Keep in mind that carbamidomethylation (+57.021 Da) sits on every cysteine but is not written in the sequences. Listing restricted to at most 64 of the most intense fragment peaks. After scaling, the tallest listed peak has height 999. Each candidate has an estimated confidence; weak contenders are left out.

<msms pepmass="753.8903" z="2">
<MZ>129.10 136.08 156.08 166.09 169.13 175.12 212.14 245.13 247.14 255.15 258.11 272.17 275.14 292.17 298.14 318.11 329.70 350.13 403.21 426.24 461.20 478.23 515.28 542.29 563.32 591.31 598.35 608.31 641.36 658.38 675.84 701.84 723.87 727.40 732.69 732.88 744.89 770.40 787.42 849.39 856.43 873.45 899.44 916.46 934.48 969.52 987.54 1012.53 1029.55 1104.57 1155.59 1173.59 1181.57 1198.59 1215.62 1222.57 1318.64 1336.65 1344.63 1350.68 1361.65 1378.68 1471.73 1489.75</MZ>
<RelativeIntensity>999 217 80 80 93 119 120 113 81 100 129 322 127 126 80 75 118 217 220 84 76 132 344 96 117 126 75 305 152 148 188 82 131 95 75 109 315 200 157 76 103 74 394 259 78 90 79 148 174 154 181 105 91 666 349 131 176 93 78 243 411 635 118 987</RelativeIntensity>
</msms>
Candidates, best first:
#1 KYGEIEEVRMPR | secure
Modifications: none
Molecular formula: C65H107N19O20S
Precursor error: -0.0 ppm
Share of listed intensity explained: 56%
Backbone bonds with an ion: 9 of 11
Species: Caenorhabditis elegans
Measured neutral mass: 1505.766 Da
Order not fixed by the main ion series: G3-E4, V8-R9
Peaks accounted for: 1198.59 -> y10-NH3+ | 1378.68 -> y11+ | 1361.65 -> y11-NH3+ | 899.44 -> y7-NH3+ | 1215.62 -> y10+ | 515.28 -> y8++ | 272.17 -> y2+ | 744.89 -> precursor-H2O++ | 608.31 -> y10++ | 916.46 -> y7+ | 403.21 -> y3+ | 136.08 -> immonium Y | 350.13 -> int YGE | 770.40 -> y6-NH3+ | 1029.55 -> y8+ | 787.42 -> y6+ | 1104.57 -> b9+ | 641.36 -> y5-NH3+ | 658.38 -> y5+ | 1012.53 -> y8-NH3+ | 478.23 -> b4+ | 275.14 -> b2-NH3+ | 591.31 -> b5+ | 292.17 -> b2+ | 175.12 -> y1+ | 563.32 -> a5+ | 255.15 -> y2-NH3+ | 542.29 -> y4-NH3+ | 461.20 -> b4-NH3+ | 849.39 -> b7+

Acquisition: Source species: Caenorhabditis elegans. Sample conditions: strain: syp-4::ha(ie29); gfp::cosa-1(meIs8); genotype: HA-tagged SYP-4, GFP-tagged COSA-1; material: meiotic nuclei from germline; time: young adult (48 hours after L1); medium: peptone-enriched nematode growth medium with E. coli OP50; treatment: bait: anti-HA antibody (SYP-4::HA); extract: anti-HA immunoprecipitation, in-gel digestion. The digestion used chymotrypsin.